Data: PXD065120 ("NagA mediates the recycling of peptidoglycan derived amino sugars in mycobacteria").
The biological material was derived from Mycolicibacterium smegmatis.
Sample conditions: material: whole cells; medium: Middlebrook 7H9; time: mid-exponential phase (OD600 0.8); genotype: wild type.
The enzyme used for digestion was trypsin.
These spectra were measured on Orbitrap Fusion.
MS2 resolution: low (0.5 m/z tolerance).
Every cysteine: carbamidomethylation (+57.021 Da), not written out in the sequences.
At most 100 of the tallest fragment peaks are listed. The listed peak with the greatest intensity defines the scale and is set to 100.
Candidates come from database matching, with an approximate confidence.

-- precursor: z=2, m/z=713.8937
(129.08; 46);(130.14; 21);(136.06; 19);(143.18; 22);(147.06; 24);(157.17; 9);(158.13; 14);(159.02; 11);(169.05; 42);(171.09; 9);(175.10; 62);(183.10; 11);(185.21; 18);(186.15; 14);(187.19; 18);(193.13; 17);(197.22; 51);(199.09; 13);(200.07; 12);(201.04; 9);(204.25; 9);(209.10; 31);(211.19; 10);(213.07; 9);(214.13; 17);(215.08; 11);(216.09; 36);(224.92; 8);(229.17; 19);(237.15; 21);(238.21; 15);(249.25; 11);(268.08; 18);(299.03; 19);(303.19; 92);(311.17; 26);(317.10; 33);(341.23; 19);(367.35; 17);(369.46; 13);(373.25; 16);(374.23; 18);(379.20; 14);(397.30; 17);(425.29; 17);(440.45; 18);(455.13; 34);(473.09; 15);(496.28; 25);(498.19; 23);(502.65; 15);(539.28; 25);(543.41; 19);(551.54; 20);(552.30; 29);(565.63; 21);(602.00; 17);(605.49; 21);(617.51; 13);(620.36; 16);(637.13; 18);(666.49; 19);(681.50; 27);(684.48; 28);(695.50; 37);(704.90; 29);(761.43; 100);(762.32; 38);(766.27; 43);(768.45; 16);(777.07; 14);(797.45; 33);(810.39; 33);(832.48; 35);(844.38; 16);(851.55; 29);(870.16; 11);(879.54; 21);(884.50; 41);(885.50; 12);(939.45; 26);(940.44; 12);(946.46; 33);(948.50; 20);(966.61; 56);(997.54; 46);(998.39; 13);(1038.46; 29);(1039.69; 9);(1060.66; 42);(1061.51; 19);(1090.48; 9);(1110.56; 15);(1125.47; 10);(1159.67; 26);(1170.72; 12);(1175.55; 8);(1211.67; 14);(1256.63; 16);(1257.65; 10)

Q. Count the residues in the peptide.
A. It contains 13 residues.

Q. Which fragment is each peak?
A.
175.10: y1 +R
761.43: y6
832.48: y7 +A
946.46: y8 +N
1060.66: y9 +N
1159.67: y10 +V
1256.63: y11 +P
171.09: b2 +VA
268.08: b3 +P
367.35: b4 +V
666.49: b7 +NNA
158.13: y1-17
143.18: a2
704.90: parent-18^2+
136.06: Y immonium
762.32: y6 isotope
1061.51: y9 isotope
1257.65: y11 isotope

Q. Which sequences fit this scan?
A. VAPVNNAPIYNVR
Posterior probability: 99%

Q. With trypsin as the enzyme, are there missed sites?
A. It has none.